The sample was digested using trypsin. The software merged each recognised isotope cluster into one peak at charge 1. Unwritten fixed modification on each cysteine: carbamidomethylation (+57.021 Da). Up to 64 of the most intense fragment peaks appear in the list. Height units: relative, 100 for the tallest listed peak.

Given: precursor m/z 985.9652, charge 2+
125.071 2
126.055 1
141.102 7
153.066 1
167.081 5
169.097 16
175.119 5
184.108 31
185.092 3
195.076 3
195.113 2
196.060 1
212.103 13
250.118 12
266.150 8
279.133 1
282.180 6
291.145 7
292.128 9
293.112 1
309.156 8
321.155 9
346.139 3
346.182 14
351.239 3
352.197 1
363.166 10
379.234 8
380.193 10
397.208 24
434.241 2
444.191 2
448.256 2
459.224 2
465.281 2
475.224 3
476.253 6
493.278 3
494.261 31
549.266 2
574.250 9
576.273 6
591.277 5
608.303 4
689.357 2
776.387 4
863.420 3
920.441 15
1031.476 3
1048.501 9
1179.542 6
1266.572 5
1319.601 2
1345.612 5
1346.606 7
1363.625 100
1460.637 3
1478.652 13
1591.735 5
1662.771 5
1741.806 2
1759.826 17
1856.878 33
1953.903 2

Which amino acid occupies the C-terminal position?
Arginine (R)

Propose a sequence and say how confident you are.
NPPALDPSMQGSSLTEGNR
Confidence: 99%

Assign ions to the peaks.
141.102 (internal PA-CO); 167.081 (internal PS-H2O); 169.097 (internal PA); 175.119 (y1); 184.108 (a2); 185.092 (internal PS); 195.076 (b2-NH3); 195.113 (internal PP); 212.103 (b2); 266.150 (internal PPA); 282.180 (internal PAL); 291.145 (b3-H2O); 292.128 (b3-NH3); 309.156 (b3); 346.182 (y3); 352.197 (a4); 363.166 (b4-NH3); 379.234 (internal PPAL); 380.193 (b4); 397.208 (internal PALD); 444.191 (internal PSMQ); 465.281 (a5); 475.224 (y4); 476.253 (b5-NH3); 493.278 (b5); 494.261 (internal PPALD); 576.273 (y5); 591.277 (b6-NH3); 608.303 (b6); 689.357 (y6); 776.387 (y7); 863.420 (y8); 920.441 (y9); 1031.476 (y10-NH3); 1048.501 (y10); 1179.542 (y11); 1266.572 (y12); 1345.612 (y13-H2O); 1346.606 (y13-NH3); 1363.625 (y13); 1460.637 (y14-H2O); 1478.652 (y14); 1591.735 (y15); 1662.771 (y16); 1741.806 (y17-H2O); 1759.826 (y17); 1856.878 (y18)

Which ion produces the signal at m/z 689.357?
Ion: y6. m/z: 689.357. Corresponds to the last 6 residues (LTEGNR), charge 1+.

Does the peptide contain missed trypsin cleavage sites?
None present.

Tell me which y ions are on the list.
y1, y3, y4, y5, y6, y7, y8, y9, y10, y11, y12, y13, y14, y15, y16, y17 and y18.